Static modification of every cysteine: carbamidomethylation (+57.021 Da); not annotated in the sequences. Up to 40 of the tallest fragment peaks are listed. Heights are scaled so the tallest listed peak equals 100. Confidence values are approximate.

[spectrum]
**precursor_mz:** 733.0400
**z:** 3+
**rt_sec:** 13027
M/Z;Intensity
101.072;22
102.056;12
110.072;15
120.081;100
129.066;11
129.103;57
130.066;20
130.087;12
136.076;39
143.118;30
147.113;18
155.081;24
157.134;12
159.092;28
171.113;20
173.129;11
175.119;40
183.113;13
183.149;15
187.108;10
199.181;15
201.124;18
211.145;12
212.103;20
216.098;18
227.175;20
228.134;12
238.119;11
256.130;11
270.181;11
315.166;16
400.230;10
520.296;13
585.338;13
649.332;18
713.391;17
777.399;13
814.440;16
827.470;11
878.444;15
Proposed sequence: GLVSQVFWPGTFTQEVM[+15.9949]VR
Estimated confidence: very likely, 90%
Not ruled out: -
Elemental formula: C101H153N25O28S; Calculated monoisotopic mass: 2196.1038 Da; Cleavages seen: 7 of 18; Source protein: Chromodomain Y-like protein (CDYL, Q9Y232); Protein positions: 518-536; Order taken from the database: G1-L2, S4-F12, V16-V18
Fragment matches: immonium F 120.081, y1 175.119, a2 143.118, immonium W 159.092, immonium Q 101.072, b2 171.113, y5 649.332, b7-H2O 713.391, y7-CH4SO 814.440, internal VSQ 315.166, y7 878.444, y6 777.399, y5-CH4SO 585.338, y4 520.296, immonium E 102.056, internal PGT-H2O 238.119, internal PGT 256.130, b3 270.181

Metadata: The specimen is from Homo sapiens. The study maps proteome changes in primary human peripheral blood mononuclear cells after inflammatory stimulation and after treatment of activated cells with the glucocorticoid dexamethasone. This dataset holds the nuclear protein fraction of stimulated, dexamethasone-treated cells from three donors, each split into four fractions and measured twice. Sample details: material: peripheral blood mononuclear cells; treatment: inflammatory stimulation plus dexamethasone; extract: nuclear proteins; method: Q Exactive LC-MS/MS. Protein cleavage by trypsin. Ion dissociation was performed by HCD.